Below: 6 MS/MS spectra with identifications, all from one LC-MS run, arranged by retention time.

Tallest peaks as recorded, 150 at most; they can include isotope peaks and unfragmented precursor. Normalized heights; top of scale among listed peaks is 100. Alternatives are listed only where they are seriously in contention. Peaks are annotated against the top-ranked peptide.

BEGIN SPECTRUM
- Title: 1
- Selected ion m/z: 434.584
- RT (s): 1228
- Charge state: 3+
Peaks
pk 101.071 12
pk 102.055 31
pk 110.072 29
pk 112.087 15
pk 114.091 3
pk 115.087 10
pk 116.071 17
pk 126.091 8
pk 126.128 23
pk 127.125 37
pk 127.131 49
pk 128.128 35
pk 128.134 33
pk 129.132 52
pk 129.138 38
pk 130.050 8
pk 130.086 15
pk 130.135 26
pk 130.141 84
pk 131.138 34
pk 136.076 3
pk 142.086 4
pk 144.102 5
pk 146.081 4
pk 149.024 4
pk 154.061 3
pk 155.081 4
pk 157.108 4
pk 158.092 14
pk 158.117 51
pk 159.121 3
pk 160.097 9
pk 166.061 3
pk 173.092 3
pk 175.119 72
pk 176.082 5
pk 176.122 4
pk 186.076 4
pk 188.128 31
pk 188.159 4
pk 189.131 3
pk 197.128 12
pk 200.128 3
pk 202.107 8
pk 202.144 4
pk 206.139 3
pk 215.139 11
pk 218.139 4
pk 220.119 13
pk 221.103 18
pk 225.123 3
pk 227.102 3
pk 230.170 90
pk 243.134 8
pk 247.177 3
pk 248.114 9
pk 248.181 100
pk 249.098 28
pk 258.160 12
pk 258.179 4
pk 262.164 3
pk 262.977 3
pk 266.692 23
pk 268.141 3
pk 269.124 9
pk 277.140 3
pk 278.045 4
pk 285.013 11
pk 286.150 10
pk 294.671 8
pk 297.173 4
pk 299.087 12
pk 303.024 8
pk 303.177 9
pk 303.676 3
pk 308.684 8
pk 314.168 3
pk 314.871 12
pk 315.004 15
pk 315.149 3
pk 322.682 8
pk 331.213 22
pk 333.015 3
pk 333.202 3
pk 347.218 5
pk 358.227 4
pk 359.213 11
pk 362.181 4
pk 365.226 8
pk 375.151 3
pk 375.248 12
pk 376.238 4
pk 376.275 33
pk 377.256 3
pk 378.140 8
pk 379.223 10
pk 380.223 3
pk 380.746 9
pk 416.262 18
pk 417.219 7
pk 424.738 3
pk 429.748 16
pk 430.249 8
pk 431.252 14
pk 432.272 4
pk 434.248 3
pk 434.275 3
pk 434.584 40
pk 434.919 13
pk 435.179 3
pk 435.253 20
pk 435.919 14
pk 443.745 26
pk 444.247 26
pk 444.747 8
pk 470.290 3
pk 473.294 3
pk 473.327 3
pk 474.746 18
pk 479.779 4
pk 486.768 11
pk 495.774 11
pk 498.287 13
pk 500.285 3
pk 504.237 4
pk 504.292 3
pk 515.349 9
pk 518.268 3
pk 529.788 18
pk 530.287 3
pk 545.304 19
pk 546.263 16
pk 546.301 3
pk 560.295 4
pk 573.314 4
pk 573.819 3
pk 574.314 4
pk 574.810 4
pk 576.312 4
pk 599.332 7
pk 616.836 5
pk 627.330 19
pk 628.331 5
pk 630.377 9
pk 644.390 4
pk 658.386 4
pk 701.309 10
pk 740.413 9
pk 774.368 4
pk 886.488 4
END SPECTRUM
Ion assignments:
ion	m/z
intact tag	230.170
reporter ion	130.141
y(1)	175.119
reporter ion	129.132
reporter ion	127.131
parent+++	434.584
reporter ion	129.138
reporter ion	127.125
reporter ion	128.128
reporter ion	131.138
reporter ion	128.134
imm. E	102.055
b(5)++	443.745
reporter ion	130.135
b(5)++ M+1	444.247
reporter ion	126.128
parent+++ M+2	435.253
b(3)-NH3	627.330
y(4)	545.304
y(3)	416.262
imm. R-NH3	112.087
y(1)-NH3	158.092
b(2)-NH3	498.287
parent+++ M+1	434.919
b(2)++	258.160
imm. Q	101.071
b(1)	359.213
y(2)-NH3	286.150
b(4)++	379.223
b(4)-NH3	740.413
y(2)	303.177
b(5)++ M+2	444.747
b(3)++	322.682
b(3)-NH3 M+1	628.331
b(5)	886.488
y(1) M+1	176.122
y(1)-H2O	157.108
y(5)	658.386
b(6)++	500.285
b(3)-NH3++	314.168
Assignment: (+229.16)-ERELEIQR, probability 99%
Calculated mass: 1300.7302 Da; Observed mass: 1300.730 Da

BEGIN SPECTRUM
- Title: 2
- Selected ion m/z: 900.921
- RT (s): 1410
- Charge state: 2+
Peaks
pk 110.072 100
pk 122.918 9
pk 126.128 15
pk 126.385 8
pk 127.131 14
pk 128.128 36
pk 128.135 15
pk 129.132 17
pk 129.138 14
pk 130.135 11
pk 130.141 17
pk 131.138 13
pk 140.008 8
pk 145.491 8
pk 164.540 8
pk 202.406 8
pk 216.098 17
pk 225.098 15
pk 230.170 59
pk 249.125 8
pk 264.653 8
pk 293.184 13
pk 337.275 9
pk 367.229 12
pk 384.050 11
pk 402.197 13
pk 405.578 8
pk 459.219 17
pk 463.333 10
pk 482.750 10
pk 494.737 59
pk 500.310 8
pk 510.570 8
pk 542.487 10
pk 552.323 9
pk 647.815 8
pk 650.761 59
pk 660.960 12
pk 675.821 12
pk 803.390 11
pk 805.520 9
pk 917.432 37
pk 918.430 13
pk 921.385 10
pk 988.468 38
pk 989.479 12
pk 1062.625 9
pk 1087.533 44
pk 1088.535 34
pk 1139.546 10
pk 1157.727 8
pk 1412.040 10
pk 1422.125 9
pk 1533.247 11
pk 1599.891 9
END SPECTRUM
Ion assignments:
ion	m/z
imm. H	110.072
intact tag	230.170
b(7)++	494.737
b(8)	1087.533
b(7)	988.468
b(6)	917.432
reporter ion	128.128
b(8) M+1	1088.535
reporter ion	130.141
reporter ion	129.132
int SGA	216.098
reporter ion	128.135
reporter ion	126.128
int HS	225.098
reporter ion	129.138
reporter ion	127.131
b(6) M+1	918.430
reporter ion	131.138
b(7) M+1	989.479
b(11)-H2O++	675.821
b(1)	367.229
b(5)	803.390
reporter ion	130.135
Assignment: (+229.16)-HGSYENAVHSGALDD, probability 90%
Calculated mass: 1799.8277 Da; Observed mass: 1799.827 Da

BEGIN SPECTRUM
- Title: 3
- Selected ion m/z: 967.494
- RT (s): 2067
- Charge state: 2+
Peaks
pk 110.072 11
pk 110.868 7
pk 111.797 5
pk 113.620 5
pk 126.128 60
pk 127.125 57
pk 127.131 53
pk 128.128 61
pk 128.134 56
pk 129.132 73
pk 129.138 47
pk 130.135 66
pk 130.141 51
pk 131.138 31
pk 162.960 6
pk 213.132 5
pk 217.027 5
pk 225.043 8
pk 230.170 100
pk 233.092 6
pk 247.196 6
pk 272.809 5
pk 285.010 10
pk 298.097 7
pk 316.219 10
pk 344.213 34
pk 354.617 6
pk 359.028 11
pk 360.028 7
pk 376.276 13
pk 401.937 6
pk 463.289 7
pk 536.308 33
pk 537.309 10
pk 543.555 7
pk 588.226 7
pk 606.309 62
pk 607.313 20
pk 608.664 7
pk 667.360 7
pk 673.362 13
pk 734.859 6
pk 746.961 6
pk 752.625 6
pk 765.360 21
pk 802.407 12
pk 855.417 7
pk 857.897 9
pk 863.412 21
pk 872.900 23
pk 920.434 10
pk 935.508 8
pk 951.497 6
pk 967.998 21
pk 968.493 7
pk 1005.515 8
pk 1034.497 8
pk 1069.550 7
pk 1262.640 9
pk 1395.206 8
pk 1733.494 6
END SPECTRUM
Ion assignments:
ion	m/z
intact tag	230.170
reporter ion	129.132
reporter ion	130.135
b(3)	606.309
reporter ion	128.128
reporter ion	126.128
reporter ion	127.125
reporter ion	128.134
reporter ion	127.131
reporter ion	130.141
reporter ion	129.138
b(1)	344.213
y(2)	536.308
reporter ion	131.138
b(5)	863.412
b(3) M+1	607.313
y(3)	673.362
y(1)	376.276
y(4)	802.407
imm. H	110.072
y(2) M+1	537.309
a(1)	316.219
b(6)	920.434
a(2)	463.289
Assignment: (+229.16)-NFDQEGLVEHC(+57.02)K(+229.16), probability 99%
Calculated mass: 1932.9769 Da; Observed mass: 1932.973 Da

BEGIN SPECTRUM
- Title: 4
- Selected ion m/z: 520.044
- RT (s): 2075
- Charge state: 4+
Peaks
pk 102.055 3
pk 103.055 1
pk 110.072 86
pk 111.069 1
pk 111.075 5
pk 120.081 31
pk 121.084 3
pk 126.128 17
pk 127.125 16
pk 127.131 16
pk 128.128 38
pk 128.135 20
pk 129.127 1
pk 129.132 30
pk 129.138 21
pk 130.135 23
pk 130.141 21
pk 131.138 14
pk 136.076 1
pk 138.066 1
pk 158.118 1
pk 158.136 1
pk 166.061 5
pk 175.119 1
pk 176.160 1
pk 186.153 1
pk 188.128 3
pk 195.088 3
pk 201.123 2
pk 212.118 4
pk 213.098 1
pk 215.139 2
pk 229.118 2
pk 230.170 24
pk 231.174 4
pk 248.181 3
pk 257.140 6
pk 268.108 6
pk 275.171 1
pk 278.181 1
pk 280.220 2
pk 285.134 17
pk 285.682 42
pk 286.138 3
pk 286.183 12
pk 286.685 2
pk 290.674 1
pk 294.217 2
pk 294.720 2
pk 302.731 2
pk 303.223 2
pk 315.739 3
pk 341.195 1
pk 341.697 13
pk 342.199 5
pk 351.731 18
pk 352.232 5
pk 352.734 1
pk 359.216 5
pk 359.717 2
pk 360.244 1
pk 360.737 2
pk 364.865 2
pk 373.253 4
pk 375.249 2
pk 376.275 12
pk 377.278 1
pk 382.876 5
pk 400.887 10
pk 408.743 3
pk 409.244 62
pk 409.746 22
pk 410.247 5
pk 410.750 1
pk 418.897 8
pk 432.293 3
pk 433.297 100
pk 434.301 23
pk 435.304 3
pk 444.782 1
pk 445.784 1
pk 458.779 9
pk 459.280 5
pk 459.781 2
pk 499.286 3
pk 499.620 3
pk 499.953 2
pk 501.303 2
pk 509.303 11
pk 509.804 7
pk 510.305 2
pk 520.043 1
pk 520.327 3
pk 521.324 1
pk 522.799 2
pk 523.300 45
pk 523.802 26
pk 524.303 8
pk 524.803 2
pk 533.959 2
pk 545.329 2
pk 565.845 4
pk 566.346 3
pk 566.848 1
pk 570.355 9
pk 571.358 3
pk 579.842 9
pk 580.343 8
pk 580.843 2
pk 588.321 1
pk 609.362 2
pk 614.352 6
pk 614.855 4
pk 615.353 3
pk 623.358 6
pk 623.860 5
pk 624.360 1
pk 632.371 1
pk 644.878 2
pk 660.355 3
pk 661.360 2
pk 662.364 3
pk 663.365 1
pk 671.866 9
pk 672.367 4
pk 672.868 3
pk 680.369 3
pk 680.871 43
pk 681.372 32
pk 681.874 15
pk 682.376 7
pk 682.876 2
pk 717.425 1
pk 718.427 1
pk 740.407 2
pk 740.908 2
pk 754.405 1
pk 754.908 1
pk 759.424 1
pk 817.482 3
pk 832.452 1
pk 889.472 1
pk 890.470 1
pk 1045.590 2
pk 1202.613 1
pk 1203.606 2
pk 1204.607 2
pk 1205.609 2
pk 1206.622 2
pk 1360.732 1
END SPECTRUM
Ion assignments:
ion	m/z
y(2)	433.297
imm. H	110.072
b(3)++	409.244
b(5)++	523.300
b(8)++	680.871
y(3)++	285.682
reporter ion	128.128
b(8)++ M+1	681.372
imm. F	120.081
reporter ion	129.132
b(5)++ M+1	523.802
intact tag	230.170
y(2) M+1	434.301
reporter ion	130.135
b(3)++ M+1	409.746
reporter ion	130.141
reporter ion	129.138
reporter ion	128.135
b(2)++	351.731
reporter ion	126.128
int FH	285.134
reporter ion	127.131
reporter ion	127.125
b(8)++ M+2	681.874
reporter ion	131.138
y(3)++ M+1	286.183
y(1)	376.275
b(4)++	458.779
b(6)++	579.842
y(3)	570.355
b(8)-H2O++	671.866
b(5)++ M+2	524.303
b(6)++ M+1	580.343
b(8)++ M+3	682.376
int FH-CO	257.140
b(7)++	623.358
b(7)-H2O++	614.352
imm. H M+1	111.075
b(7)++ M+1	623.860
b(2)++ M+1	352.232
b(3)++ M+2	410.247
y(4)++	359.216
b(4)++ M+1	459.280
b(8)-H2O++ M+1	672.367
b(7)-H2O++ M+1	614.855
intact tag M+1	231.174
y(2) M+2	435.304
imm. F M+1	121.084
int HG	195.088
b(3)	817.482
int FH M+1	286.138
imm. E	102.055
b(8)-H2O++ M+2	672.868
y(3) M+1	571.358
b(7)-H2O++ M+2	615.353
b(6)++ M+2	580.843
b(1)++	294.217
b(4)++ M+2	459.781
b(5)	1045.590
y(4)++ M+1	359.717
int LS	201.123
y(3)++ M+2	286.685
int VE	229.118
b(5)++ M+3	524.803
b(1)++ M+1	294.720
b(3)++ M+3	410.750
y(5)	832.452
b(9)++	754.405
parent++++	520.043
b(8)	1360.732
b(2)++ M+2	352.734
b(7)++ M+2	624.360
y(1) M+1	377.278
reporter ion	129.127
y(4)	717.425
b(9)++ M+1	754.908
Assignment: (+229.16)-K(+229.16)DDVELSDFHGK(+229.16), probability 99%
Calculated mass: 2076.1460 Da; Observed mass: 2076.147 Da

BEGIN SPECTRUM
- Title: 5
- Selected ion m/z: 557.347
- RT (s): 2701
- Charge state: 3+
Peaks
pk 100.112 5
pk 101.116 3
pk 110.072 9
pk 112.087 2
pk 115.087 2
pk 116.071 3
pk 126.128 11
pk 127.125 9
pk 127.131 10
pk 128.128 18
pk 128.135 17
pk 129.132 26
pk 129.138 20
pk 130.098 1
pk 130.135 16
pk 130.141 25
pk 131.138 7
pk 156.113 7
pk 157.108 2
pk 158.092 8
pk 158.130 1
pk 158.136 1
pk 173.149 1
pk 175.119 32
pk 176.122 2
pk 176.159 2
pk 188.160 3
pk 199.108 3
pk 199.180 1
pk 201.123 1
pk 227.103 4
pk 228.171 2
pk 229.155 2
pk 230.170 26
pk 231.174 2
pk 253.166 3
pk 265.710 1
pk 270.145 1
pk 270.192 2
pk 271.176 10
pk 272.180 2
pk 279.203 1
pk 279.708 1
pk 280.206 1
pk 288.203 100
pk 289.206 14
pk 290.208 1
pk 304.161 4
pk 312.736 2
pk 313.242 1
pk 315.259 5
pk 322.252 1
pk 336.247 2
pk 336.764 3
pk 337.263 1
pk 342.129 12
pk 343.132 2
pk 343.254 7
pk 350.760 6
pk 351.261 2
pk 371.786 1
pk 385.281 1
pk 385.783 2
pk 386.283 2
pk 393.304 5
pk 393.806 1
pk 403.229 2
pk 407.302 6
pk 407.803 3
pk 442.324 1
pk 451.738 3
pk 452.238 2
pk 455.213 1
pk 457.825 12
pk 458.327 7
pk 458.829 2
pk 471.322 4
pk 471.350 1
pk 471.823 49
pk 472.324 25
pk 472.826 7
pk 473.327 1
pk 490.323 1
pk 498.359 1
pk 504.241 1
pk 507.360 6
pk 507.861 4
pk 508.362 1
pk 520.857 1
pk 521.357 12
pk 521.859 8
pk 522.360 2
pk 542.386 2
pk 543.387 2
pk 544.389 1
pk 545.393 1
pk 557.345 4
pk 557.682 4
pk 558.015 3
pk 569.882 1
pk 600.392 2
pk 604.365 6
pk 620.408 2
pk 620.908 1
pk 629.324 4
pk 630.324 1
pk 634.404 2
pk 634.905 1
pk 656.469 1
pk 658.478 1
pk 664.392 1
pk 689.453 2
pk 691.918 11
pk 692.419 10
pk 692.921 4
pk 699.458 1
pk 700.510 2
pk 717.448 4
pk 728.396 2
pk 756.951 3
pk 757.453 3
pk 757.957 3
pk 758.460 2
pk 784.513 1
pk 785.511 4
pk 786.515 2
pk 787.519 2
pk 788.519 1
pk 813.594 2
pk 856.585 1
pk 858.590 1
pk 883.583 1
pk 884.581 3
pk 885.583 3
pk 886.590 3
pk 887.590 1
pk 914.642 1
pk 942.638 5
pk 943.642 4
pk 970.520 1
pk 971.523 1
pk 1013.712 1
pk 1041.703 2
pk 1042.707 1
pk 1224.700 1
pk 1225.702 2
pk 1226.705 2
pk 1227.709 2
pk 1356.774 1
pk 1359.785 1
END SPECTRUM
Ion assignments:
ion	m/z
y(2)	288.203
b(4)++	471.823
y(1)	175.119
reporter ion	129.132
intact tag	230.170
b(4)++ M+1	472.324
reporter ion	130.141
reporter ion	129.138
reporter ion	128.128
reporter ion	128.135
reporter ion	130.135
y(2) M+1	289.206
int PED	342.129
b(5)++	521.357
b(8)++	691.918
reporter ion	126.128
reporter ion	127.131
y(2)-NH3	271.176
b(8)++ M+1	692.419
reporter ion	127.125
y(1)-NH3	158.092
b(5)++ M+1	521.859
reporter ion	131.138
b(1)	343.254
b(4)++ M+2	472.826
b(2)++	350.760
b(3)++	407.302
b(4)	942.638
a(1)	315.259
int PE	227.103
parent+++ M+1	557.682
b(8)++ M+2	692.921
y(5)	629.324
parent+++	557.345
b(4) M+1	943.642
parent+++ M+2	558.015
int PE-CO	199.108
b(3)++ M+1	407.803
y(3)	403.229
b(2)	700.510
imm. R-NH3	112.087
intact tag M+1	231.174
b(5)++ M+2	522.360
b(2)++ M+1	351.261
y(6)	728.396
y(1)-H2O	157.108
int PED M+1	343.132
b(7)++	634.404
y(1) M+1	176.122
b(3)	813.594
y(2)-NH3 M+1	272.180
y(2)-H2O	270.192
b(5)	1041.703
int K(+229.16)LE	600.392
y(2) M+2	290.208
y(9)++	664.392
b(7)++ M+1	634.905
b(4)++ M+3	473.327
y(8) M+1	971.523
y(5) M+1	630.324
int K(+229.16)L	471.350
a(4)	914.642
int K(+229.16)LEV	699.458
b(5) M+1	1042.707
int EVPE	455.213
a(5)	1013.712
y(8)	970.520
b(6)++	569.882
Assignment: (+229.16)-IK(+229.16)LEVPEDLR, probability 99%
Calculated mass: 1669.0180 Da; Observed mass: 1669.019 Da

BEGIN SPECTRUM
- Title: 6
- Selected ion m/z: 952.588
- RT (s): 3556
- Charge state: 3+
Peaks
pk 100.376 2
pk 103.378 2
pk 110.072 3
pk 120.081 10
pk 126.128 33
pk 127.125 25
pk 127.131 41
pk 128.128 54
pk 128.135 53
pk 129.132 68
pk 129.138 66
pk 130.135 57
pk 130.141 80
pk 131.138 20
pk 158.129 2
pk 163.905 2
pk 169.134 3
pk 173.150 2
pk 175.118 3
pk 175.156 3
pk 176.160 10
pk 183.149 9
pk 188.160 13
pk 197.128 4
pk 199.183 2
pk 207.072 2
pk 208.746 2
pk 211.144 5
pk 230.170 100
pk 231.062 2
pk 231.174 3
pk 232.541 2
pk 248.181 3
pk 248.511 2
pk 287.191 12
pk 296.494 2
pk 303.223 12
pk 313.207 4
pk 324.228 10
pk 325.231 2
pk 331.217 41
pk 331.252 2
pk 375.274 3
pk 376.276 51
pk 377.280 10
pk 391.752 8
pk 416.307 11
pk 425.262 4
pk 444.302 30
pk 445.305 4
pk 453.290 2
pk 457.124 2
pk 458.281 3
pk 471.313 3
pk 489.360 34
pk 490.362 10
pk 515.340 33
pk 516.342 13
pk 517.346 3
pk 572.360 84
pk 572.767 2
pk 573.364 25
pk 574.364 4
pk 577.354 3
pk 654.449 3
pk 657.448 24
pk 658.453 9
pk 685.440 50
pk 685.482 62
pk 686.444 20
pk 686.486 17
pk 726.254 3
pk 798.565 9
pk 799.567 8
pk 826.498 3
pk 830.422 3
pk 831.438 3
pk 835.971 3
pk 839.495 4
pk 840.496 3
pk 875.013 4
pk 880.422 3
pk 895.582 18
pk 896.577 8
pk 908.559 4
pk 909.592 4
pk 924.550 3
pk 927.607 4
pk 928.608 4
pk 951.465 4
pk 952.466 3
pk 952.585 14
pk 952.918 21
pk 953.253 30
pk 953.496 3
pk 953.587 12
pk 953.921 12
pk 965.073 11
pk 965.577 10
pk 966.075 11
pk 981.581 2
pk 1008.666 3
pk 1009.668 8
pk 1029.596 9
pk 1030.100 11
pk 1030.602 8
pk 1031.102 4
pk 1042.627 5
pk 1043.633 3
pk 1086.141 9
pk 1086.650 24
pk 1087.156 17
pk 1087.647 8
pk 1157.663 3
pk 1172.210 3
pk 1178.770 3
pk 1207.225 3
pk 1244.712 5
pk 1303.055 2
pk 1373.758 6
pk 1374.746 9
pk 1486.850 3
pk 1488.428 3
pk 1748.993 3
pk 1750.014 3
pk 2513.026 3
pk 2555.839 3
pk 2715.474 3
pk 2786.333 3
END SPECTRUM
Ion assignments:
ion	m/z
intact tag	230.170
b(4)	572.360
reporter ion	130.141
reporter ion	129.132
reporter ion	129.138
y(4)	685.482
reporter ion	130.135
reporter ion	128.128
reporter ion	128.135
y(1)	376.276
b(5)	685.440
b(1)	331.217
reporter ion	127.131
y(2)	489.360
reporter ion	126.128
b(3)	515.340
parent+++ M+2	953.253
b(2)	444.302
reporter ion	127.125
b(4) M+1	573.364
a(5)	657.448
parent+++ M+1	952.918
reporter ion	131.138
b(5) M+1	686.444
b(7)	895.582
y(4) M+1	686.486
parent+++	952.585
b(3) M+1	516.342
parent+++ M+3	953.587
a(1)	303.223
a(2)	416.307
b(15)++ M+1	1030.100
b(14)++	965.073
b(14)++ M+2	966.075
b(14)++ M+1	965.577
y(1) M+1	377.280
int LPL	324.228
y(2) M+1	490.362
a(5) M+1	658.453
int LP-CO	183.149
b(15)++	1029.596
y(5)	798.565
b(16)++	1086.141
y(5) M+1	799.567
b(15)++ M+2	1030.602
int LP	211.144
y(7)	1042.627
y(6)	927.607
y(6)-H2O	909.592
b(2) M+1	445.305
y(10)++	839.495
b(15)++ M+3	1031.102
int PV	197.128
y(11)++	875.013
b(4) M+2	574.364
y(6) M+1	928.608
b(10)	1178.770
y(8)	1157.663
y(7) M+1	1043.633
b(8)	1008.666
int PV-CO	169.134
y(12)++	924.550
b(3) M+2	517.346
intact tag M+1	231.174
int LPL M+1	325.231
int DD	231.062
Assignment: (+229.16)-TLAGLPLLVAYK(+229.16)DDEIPVLK(+229.16), probability 99%
Calculated mass: 2854.7392 Da; Observed mass: 2854.742 Da

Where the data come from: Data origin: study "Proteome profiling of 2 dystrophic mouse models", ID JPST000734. This sample is of Mus musculus origin. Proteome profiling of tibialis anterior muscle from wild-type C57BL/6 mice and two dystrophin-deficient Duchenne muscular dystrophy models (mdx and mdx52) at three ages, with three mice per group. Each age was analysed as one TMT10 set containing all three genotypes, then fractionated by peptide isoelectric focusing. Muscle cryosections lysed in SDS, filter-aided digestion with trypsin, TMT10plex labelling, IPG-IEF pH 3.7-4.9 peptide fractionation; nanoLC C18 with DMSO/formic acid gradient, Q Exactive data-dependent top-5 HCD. Sample conditions: strain: C57BL/6 background; material: tibialis anterior muscle; health: mixed: healthy and Duchenne muscular dystrophy models; multiplexed genotypes: wild type, mdx, mdx52 (3 mice each); fraction: IEF fraction 63. Peptides were generated by digestion with trypsin. Mass spectrometer Q Exactive, fragmentation HCD.